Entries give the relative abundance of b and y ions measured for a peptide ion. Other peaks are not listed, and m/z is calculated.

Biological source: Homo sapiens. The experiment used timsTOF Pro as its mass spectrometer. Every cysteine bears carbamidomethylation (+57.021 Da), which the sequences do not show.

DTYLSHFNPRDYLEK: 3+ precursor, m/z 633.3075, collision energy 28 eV
276.155,34 = y2
380.145,78 = b3
580.261,29 = b5
591.301,60 = y9^2
659.831,100 = y10^2
703.347,46 = y11^2
759.889,43 = y12^2
841.420,68 = y13^2
876.405,32 = b14^2
920.484,37 = y7
1034.526,42 = y8
1181.595,33 = y9

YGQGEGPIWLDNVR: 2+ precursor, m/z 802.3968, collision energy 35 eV
221.092,70 = b2
349.151,61 = b3
388.230,28 = y3
406.172,46 = b4
503.257,96 = y4
535.215,38 = b5
592.236,56 = b6
616.341,32 = y5
802.373,90 = b8
802.421,100 = y6
988.452,39 = b9
1012.557,88 = y8
1069.579,36 = y9
1198.621,21 = y10
1255.643,29 = y11

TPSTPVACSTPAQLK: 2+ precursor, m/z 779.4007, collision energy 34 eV
387.187,100 = b4
556.345,7 = y5
814.376,52 = b8
975.493,40 = y9
1171.614,21 = y11
1298.604,48 = b13

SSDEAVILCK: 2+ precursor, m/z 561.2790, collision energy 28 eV
290.098,66 = b3
307.143,52 = y2
419.141,43 = b4
420.228,88 = y3
490.178,58 = b5
533.312,55 = y4
589.246,48 = b6
632.380,100 = y5
702.330,59 = b7
703.417,96 = y6
832.460,47 = y7
947.487,11 = y8
975.445,39 = b9

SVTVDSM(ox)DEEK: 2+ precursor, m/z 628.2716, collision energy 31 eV
288.155,100 = b3
520.225,92 = y4
667.260,84 = y5
754.292,27 = y6
869.319,77 = y7
968.388,10 = y8
1069.435,59 = y9

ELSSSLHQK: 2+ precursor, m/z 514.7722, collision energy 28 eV
243.134,76 = b2
275.171,59 = y2
412.230,51 = y3
525.314,100 = y4
612.346,69 = y5
699.378,54 = y6
754.373,93 = b7
786.410,58 = y7
899.495,20 = y8

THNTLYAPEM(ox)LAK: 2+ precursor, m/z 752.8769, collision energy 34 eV
239.114,86 = b2
331.234,100 = y3
353.157,80 = b3
454.204,80 = b4
478.269,66 = y4
567.289,79 = b5
704.365,71 = y6
730.352,44 = b6
775.402,41 = y7
801.389,85 = b7
938.465,96 = y8
1027.484,50 = b9
1152.597,44 = y10
1174.520,71 = b10
1266.640,48 = y11

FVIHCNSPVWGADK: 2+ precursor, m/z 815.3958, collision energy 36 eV
333.177,100 = y3
360.228,69 = b3
390.198,69 = y4
497.287,69 = b4
576.278,73 = y5
657.318,57 = b5
771.361,26 = b6
772.399,23 = y7
858.393,48 = b7
859.431,38 = y8
973.474,16 = y9
1054.514,36 = b9
1133.504,72 = y10
1240.593,43 = b10
1270.563,43 = y11

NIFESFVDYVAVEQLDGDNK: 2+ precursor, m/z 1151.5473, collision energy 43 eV
375.203,29 = b3
376.183,52 = y3
433.204,60 = y4
504.245,38 = b4
548.231,46 = y5
591.277,30 = b5
661.315,59 = y6
738.346,16 = b6
789.374,100 = y7
837.414,44 = b7
918.416,47 = y8
952.441,46 = b8
1017.485,54 = y9
1088.522,58 = y10
1187.590,42 = y11
1214.573,23 = b10
1285.610,63 = b11
1350.654,31 = y12

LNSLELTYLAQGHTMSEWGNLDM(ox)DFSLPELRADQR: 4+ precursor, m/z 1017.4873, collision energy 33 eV
723.870,73 = y12^2
880.438,65 = b16^2
968.465,51 = y16^2
1066.510,100 = b19^2
1311.104,65 = b23^2

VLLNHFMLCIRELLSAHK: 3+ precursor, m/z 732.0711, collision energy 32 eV
326.244,69 = b3
670.379,12 = y11^2
855.455,100 = b7
934.985,64 = y15^2
991.527,78 = y16^2
1048.069,84 = y17^2